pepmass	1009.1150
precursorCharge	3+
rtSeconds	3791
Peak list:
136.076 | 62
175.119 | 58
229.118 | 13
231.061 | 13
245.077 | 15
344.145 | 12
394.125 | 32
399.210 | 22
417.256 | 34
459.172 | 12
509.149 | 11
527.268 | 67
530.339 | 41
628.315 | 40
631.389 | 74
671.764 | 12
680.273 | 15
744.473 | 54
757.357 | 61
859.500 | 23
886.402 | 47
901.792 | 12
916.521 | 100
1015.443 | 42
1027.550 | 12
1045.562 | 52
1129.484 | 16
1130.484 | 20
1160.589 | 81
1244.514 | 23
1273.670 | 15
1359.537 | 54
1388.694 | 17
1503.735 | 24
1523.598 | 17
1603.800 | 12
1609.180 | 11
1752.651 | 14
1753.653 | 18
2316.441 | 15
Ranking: {"RGNAQTEEENDDYDDLDEGDLTLK(gg)R": 0.99}
Theoretical neutral mass: 3024.3181 Da
Precursor neutral mass: 3024.323 Da
Residues the ladder does not order: R1-A4
Identified fragments: 136.076 (immonium Y), 175.119 (y1+), 229.118 (int DL), 231.061 (int DD), 245.077 (int DE), 344.145 (int DDL), 394.125 (int DDY), 399.210 (b4+), 417.256 (y2+), 459.172 (int DDLD), 509.149 (int DDYD), 527.268 (b5+), 530.339 (y3+), 628.315 (b6+), 631.389 (y4+), 671.764 (b12-NH3++), 680.273 (b12++), 744.473 (y5+), 757.357 (b7+), 859.500 (y6+), 886.402 (b8+), 916.521 (y7+), 1015.443 (b9+), 1027.550 (y8-H2O+), 1045.562 (y8+), 1129.484 (b10+), 1130.484 (b10+ M+1), 1160.589 (y9+), 1244.514 (b11+), 1273.670 (y10+), 1359.537 (b12+), 1388.694 (y11+), 1503.735 (y12+), 1752.651 (b15+), 1753.653 (b15+ M+1)

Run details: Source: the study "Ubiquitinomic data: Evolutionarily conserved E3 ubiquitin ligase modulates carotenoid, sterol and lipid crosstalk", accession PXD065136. The sample is from Phaffia rhodozyma. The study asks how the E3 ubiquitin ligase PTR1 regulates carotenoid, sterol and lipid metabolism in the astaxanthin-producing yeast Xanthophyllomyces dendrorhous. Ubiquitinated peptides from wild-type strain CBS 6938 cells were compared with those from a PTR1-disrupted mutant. Sample conditions: strain: CBS 6938; genotype: wild type; material: cells; time: 12 h culture; extract: K-ε-GG ubiquitin remnant peptide enrichment. Peptides were generated by digestion with trypsin. Acquisition: HCD on Q Exactive HF-X.